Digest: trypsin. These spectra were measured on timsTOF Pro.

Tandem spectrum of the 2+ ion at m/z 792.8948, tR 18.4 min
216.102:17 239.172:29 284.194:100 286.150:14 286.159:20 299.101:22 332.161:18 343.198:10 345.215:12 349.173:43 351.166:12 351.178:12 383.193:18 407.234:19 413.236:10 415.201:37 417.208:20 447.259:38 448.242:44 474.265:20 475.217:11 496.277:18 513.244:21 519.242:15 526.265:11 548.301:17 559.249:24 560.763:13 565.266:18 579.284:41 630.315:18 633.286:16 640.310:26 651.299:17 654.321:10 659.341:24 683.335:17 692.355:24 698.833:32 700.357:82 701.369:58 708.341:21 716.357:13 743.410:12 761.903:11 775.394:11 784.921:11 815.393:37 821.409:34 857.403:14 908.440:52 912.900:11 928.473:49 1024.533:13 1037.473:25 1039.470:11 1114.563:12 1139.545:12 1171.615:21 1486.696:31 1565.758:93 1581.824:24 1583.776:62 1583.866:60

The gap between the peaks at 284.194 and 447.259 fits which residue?
gap=163.065; residue=tyrosine (Y); residue mass=163.063

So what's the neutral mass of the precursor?
The expression (m/z − 1.00728) × 2 evaluates to 1583.775 Da.

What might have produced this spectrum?
GILYTESELMVDSK [0.99]

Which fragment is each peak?
b3 (284.194), y8 (908.440), y4 (448.242), y3 (349.173), y5 (579.284), b4 (447.259), y7 (821.409), y12-H2O²⁺ (698.833), y9 (1037.473), b6-H2O (659.341), y6 (692.355), b5 (548.301), y11²⁺ (651.299), y9²⁺ (519.242), y10-H2O²⁺ (560.763)

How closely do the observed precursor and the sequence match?
The error is -0.1 ppm relative to the theoretical m/z of 792.8949.

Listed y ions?
y3, y4, y5, y6, y7, y8, y9 and y11.